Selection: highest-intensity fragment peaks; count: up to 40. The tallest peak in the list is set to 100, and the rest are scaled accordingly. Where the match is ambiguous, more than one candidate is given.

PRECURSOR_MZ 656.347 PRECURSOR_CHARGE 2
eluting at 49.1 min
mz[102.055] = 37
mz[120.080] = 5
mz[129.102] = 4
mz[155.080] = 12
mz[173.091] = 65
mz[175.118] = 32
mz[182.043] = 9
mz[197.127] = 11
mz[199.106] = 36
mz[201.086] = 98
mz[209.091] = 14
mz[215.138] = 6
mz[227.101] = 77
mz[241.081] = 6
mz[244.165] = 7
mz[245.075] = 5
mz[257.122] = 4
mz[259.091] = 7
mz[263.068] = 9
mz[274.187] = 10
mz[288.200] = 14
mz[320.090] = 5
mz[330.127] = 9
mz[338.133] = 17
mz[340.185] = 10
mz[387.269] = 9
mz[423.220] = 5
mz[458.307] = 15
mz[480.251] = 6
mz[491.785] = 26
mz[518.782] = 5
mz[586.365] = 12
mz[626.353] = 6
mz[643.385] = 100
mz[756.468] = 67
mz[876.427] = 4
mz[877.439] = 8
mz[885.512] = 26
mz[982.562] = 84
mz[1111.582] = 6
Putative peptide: AEEPEIGQALVR (99%)
Elemental formula: C56H94N16O20
Share of listed intensity explained: 84%
Source protein: Mercuric reductase (merA, A0A0K2GIB4)
Position in protein: 295-306
Observed mass: 1310.679 Da
Residues the ladder does not order: A1-E2
Peak labels: 175.118 y(1), 274.187 y(2), 387.269 y(3), 458.307 y(4), 586.365 y(5), 643.385 y(6), 756.468 y(7), 885.512 y(8), 982.562 y(9), 491.785 y(9)++, 201.086 b(2), 330.127 b(3), 626.353 y(6)-NH3, 173.091 a(2), 199.106 internal EP-CO, 209.091 internal EP-H2O, 227.101 internal EP, 241.081 internal EE-H2O, 257.122 internal GQA, 259.091 internal EE, 340.185 internal PEI, 102.055 Imm-E

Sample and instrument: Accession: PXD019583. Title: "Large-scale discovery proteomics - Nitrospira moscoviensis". The sample analysed here came from Nitrospira moscoviensis. Sample details: run type: fraction series; strain: M-1; genome: NZ_CP011801.1; material: cells; medium: NOB mineral salts medium with nitrite; setting: membrane bioreactor, steady state; extract: soluble protein fraction, high pH reversed-phase fractionated; fraction: high pH fraction 2. Proteolytic enzyme: trypsin. Spectrometer: Q Exactive.